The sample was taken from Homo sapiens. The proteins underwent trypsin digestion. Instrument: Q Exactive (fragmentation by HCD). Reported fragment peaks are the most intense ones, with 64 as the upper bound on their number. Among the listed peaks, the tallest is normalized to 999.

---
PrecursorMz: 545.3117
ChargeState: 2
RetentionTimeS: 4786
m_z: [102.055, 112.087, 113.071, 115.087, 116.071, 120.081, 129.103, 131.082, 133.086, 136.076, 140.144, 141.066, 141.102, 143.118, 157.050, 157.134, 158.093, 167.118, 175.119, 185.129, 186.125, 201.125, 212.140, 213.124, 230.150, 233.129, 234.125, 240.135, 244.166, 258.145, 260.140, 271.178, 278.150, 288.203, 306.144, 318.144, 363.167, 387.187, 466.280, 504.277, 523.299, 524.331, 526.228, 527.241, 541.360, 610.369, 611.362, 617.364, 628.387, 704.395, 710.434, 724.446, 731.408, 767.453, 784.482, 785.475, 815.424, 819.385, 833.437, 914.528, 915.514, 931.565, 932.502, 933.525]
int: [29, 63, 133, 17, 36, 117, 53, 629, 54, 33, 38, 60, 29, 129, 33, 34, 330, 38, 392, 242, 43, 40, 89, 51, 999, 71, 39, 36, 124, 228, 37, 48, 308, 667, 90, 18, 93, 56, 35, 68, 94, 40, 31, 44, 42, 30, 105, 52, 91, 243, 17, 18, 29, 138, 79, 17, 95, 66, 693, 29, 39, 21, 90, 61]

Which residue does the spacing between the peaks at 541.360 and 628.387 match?
It works out to 87.027, which fits serine (S) (residue mass 87.032).

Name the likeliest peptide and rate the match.
[Carbamidomethyl]-TFGVSPLRR (0.85)

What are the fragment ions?
R-NH3 immonium = 112.09; F immonium = 120.08; a1 = 131.08; y1-NH3 = 158.09; y1 = 175.12; y4^2 = 271.18; a2 = 278.15; b2 = 306.14; b3 = 363.17; y8^2 = 466.28; y4-NH3 = 524.33; y4 = 541.36; y5-H2O = 610.37; y5-NH3 = 611.36; y5 = 628.39; y6-NH3 = 710.43; y7-NH3 = 767.45; y7 = 784.48; y8-NH3 = 914.53; b8 = 915.51; y8 = 931.57

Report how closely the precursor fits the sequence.
Theoretical m/z 545.3118; mass error -0.2 ppm.